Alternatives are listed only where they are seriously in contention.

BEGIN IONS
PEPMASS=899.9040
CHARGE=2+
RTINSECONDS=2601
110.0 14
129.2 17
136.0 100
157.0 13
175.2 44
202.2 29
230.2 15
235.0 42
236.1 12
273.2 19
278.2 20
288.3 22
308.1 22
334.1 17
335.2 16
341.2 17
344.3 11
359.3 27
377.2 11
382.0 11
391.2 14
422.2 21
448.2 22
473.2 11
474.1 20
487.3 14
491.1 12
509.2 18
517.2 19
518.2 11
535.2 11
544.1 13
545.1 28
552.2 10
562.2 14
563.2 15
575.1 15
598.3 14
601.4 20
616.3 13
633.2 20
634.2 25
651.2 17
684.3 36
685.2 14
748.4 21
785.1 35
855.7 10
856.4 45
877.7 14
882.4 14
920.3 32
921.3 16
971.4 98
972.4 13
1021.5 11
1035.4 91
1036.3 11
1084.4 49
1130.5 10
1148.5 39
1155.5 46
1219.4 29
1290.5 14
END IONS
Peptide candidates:
  SGYNSAALN(deam)GDM(ox)NQALR | highly likely
Modified residues: deamidation on N9 and oxidation on M12; Precursor mass error: -1.0 ppm; Bonds covered: 14 of 16; Observed mass: 1797.793 Da; Order not fixed by the main ion series: G2-Y3, G10-D11
Marked peaks: 175.2 [y_1] | 288.3 [y_2] | 359.3 [y_3] | 487.3 [y_4] | 601.4 [y_5] | 748.4 [y_6] | 920.3 [y_8] | 1035.4 [y_9] | 1148.5 [y_10] | 575.1 [y_10++] | 1219.4 [y_11] | 1290.5 [y_12] | 856.4 [y_16++] | 308.1 [b_3] | 422.2 [b_4] | 509.2 [b_5] | 651.2 [b_7] | 157.0 [y_1-H2O] | 341.2 [y_3-H2O] | 1130.5 [y_10-H2O] | 491.1 [b_5-H2O] | 562.2 [b_6-H2O] | 563.2 [b_6-NH3] | 633.2 [b_7-H2O] | 634.2 [b_7-NH3] | 552.2 [a_6] | 136.0 [Y immonium] | 921.3 [y_8 iso1] | 1036.3 [y_9 iso1]

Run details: Proteolysis: trypsin. The data come from Orbitrap Fusion Lumos. MS2 resolution: low (0.5 m/z tolerance).